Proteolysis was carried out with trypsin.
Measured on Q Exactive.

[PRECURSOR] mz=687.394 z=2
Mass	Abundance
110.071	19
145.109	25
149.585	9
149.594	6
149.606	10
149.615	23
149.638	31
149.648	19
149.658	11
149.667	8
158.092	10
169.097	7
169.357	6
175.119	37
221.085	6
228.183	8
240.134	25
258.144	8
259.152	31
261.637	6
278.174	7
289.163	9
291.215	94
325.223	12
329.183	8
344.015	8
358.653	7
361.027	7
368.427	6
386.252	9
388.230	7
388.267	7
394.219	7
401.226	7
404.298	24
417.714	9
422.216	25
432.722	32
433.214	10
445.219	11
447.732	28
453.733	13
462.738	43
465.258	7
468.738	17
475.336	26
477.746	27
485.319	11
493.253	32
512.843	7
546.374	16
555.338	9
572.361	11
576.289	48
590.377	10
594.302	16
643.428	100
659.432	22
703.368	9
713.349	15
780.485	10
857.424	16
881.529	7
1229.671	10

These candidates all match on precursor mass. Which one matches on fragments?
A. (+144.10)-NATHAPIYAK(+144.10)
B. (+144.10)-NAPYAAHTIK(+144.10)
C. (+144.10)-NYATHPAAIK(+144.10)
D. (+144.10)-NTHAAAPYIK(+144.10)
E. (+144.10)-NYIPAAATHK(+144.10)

The answer is C, (+144.10)-NYATHPAAIK(+144.10). Counting the matched b and y ions gives 2 for A, 3 for B, 11 for C, 3 for D and 3 for E.

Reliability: 0.99
Peaks accounted for: 110.071 = Imm-H, 145.109 = intact tag, 169.097 = internal-PA, 240.134 = internal-PAA, 259.152 = b1, 291.215 = y1, 394.219 = a2, 404.298 = y2, 422.216 = b2, 465.258 = a3, 475.336 = y3, 493.253 = b3, 546.374 = y4, 576.289 = b4-H2O, 594.302 = b4, 643.428 = y5, 713.349 = b5-H2O, 780.485 = y6, 881.529 = y7